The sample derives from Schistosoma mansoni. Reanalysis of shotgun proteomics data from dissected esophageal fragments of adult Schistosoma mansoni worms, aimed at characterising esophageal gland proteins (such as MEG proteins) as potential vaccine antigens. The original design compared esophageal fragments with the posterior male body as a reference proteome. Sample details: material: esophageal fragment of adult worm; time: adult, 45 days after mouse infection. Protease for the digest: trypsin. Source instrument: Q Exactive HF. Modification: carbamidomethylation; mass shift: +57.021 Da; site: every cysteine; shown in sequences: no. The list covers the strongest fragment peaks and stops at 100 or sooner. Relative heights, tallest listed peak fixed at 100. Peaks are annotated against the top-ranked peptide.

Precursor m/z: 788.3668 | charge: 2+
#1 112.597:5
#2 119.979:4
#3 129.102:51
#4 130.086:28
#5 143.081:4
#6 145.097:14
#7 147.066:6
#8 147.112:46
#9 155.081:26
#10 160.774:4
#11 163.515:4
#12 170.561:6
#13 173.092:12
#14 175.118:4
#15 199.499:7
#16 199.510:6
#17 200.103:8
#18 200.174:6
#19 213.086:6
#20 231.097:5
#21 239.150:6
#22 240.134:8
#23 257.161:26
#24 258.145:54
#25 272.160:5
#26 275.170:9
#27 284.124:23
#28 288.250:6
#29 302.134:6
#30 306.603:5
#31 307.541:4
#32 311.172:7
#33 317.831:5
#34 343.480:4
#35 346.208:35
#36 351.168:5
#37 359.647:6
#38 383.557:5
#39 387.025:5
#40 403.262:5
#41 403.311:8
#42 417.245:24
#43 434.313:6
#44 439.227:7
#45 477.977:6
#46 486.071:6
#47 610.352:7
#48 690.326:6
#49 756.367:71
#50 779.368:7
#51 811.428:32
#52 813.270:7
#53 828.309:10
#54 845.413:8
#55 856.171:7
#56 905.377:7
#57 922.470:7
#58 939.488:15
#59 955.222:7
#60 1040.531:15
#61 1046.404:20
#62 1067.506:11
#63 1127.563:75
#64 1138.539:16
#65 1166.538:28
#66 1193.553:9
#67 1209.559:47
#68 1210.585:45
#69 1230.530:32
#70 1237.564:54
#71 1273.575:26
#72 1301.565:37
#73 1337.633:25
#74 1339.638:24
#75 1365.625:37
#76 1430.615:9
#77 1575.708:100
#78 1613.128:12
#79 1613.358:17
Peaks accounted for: nothing assigned
Proposed peptide: no confident match
Neutral mass: 1574.719 Da